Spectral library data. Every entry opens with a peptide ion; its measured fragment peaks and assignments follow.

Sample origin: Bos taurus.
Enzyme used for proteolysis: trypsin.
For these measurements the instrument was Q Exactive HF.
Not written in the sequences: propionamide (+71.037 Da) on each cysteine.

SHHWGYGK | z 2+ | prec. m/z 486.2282
67.615 7
70.066 28
72.081 17
73.655 8
78.059 7
84.045 11
84.081 57 imm. K-NH3
86.097 44
102.055 17
110.072 42 imm. H
120.081 13
126.056 7
129.102 66 y(1)-H2O
130.086 19 y(1)-NH3
136.075 16 imm. Y
139.048 6
141.065 12
147.113 25 y(1)
159.077 12
169.094 7
175.118 12
181.133 18
186.123 8 y(2)-H2O
187.071 13
187.145 9
197.102 16 a(2)
204.134 25 y(2)
207.088 10 b(2)-H2O
208.071 19
225.098 100 b(2)
256.164 9
284.000 7
292.359 7
303.570 11
324.143 12 HW internal
344.144 19 b(3)-H2O
362.159 17 b(3)
371.233 8
413.916 8
424.219 26 y(4)
442.713 13 y(7)^2
447.709 8
459.705 9
476.722 10
582.363 8
610.291 25 y(5)
747.352 27 y(6)
Confidence in the match: very high

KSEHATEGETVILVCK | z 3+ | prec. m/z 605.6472
128.082 44
129.102 61 y(1)-H2O
130.087 26 y(1)-NH3
133.061 26
136.076 35
156.076 49
159.075 21
173.092 21 b(3)^2
175.119 33
183.149 24
187.071 29
212.965 76
219.080 21
223.107 43
233.165 22
247.075 55
265.118 33
278.154 50
288.118 21 TEG internal
293.113 78
313.122 37
321.158 99 y(2)
323.700 23 y(5)^2
328.186 46
350.192 62
393.182 39
409.374 23
420.229 56 y(3)
420.697 21 b(8)^2
473.243 23
485.216 28 b(9)^2
489.237 100
526.735 41 b(10)-H2O^2
527.242 42
533.313 63 y(4)
535.741 49 b(10)^2
588.241 23
602.336 27
646.393 88 y(5)
699.377 69
745.459 27 y(6)
750.374 38
969.427 37 b(9)
1116.489 27
Confidence in the match: very high

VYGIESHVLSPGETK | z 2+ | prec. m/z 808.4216
126.056 18
126.542 20
129.102 26 y(1)-H2O
136.076 36 imm. Y
137.816 19
147.113 28 y(1)
154.922 23
168.065 30
175.120 27
204.087 22
212.963 38
235.145 45 a(2)
248.162 86 y(2)
263.140 28 b(2)
320.162 70 b(3)
348.720 21
405.253 27
531.276 100 y(5)
538.919 22
618.312 71 y(6)
621.755 23
677.347 46
677.859 49
731.391 55 y(7)
758.888 35 y(14)^2
786.378 34 b(7)
790.858 24
799.417 25 precursor-H2O^2
830.465 34 y(8)
885.450 44 b(8)
923.484 72
998.533 30 b(9)
1054.565 47 y(10)
1086.571 25
1183.611 36 y(11)
1354.700 25
1612.729 24
Confidence in the match: very high